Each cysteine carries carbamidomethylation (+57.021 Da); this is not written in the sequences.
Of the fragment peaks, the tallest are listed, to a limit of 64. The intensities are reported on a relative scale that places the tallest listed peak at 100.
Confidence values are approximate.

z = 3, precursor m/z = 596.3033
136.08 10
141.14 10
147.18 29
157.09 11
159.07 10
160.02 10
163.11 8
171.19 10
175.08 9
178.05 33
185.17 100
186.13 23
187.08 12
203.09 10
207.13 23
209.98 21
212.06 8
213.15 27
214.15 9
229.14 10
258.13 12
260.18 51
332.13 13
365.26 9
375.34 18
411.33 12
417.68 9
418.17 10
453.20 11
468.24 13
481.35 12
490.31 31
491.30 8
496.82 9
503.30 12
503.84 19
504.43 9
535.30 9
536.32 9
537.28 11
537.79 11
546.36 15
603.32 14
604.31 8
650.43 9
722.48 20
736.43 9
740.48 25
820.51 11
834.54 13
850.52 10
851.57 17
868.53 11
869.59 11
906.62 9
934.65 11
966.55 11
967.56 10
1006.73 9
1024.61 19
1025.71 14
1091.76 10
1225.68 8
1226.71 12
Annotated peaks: y_1 = 147.18, a_2 = 185.17, b_2 = 213.15, y_2 = 260.18, y_3 = 375.34, y_4 = 490.31, y_4+i = 491.30, y_5 = 603.32, y_6-H2O = 722.48, y_6 = 740.48, b_8 = 820.51, y_7-H2O = 850.52, y_7 = 868.53, y_9 = 1024.61, y_9+i = 1025.71, y_11 = 1225.68
Shortlist: {"VLDSFSNGVQHLDDLK": "80%", "VLNSFSDGVQHLDDLK": "5%"}
Neutral mass: 1785.888 Da

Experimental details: Digestion protease: trypsin. Spectra were acquired by HCD fragmentation. MS2 resolution: low (0.5 m/z tolerance).